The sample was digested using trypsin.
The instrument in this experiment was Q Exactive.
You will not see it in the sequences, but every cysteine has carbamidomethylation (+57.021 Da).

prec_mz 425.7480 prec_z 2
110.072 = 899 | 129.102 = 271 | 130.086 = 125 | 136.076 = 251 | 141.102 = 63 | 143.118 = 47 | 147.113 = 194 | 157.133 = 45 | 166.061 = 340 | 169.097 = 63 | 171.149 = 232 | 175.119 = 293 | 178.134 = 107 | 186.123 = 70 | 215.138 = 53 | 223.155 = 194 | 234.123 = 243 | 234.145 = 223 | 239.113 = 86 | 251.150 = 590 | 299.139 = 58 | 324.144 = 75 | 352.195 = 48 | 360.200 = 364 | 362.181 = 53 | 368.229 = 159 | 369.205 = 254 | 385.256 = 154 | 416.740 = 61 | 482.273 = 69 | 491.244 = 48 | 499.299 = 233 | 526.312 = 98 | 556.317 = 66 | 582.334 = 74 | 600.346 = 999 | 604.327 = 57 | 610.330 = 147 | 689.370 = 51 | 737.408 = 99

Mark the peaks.
110.072	immonium H
175.119	y1
223.155	a2
239.113	int. HT
251.150	b2
352.195	b3
360.200	y6-H2O++
368.229	y3-NH3
369.205	y6++
385.256	y3
416.740	prec-H2O++
482.273	y4-NH3
499.299	y4
582.334	y5-H2O
600.346	y5
737.408	y6

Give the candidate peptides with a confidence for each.
LHTNPLR
Confidence: high

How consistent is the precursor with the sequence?
We calculate m/z 425.7483, so the error is -0.7 ppm.